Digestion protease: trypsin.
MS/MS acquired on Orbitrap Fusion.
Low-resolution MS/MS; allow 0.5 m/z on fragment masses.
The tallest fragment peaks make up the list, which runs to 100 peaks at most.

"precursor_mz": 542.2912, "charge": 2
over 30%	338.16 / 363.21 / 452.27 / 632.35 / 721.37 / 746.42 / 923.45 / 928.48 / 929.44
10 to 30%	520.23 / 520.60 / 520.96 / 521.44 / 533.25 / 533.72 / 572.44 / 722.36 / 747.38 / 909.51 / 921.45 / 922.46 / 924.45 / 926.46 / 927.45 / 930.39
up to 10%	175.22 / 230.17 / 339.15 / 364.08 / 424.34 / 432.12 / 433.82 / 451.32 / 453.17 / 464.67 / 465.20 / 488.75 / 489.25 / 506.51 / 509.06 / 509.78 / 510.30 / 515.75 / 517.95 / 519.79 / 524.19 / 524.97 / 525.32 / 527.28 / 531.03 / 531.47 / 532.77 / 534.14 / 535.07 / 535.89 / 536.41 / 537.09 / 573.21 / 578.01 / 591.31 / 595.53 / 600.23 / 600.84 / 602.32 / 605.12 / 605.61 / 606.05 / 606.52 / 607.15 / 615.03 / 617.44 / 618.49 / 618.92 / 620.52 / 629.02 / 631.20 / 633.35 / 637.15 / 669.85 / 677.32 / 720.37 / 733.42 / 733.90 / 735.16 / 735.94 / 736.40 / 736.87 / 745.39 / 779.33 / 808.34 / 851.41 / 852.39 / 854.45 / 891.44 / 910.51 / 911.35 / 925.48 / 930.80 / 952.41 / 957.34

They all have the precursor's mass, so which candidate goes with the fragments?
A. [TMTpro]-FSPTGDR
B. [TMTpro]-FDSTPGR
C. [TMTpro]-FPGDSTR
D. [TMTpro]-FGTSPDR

Answer: C ([TMTpro]-FPGDSTR). For the b and y ions, the match counts are 4 for A, 5 for B, 9 for C and 5 for D.

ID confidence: confident
Ions assigned:
y1: 175.22
y3: 363.21
y3 isotope: 364.08
a1: 424.34
b1: 452.27
b1 isotope: 453.17
a2: 521.44
prec-18^2: 533.25
y6: 632.35
y6 isotope: 633.35
b4: 721.37
b4 isotope: 722.36
b5: 808.34
b6-18: 891.44
b6: 909.51
b6 isotope: 910.51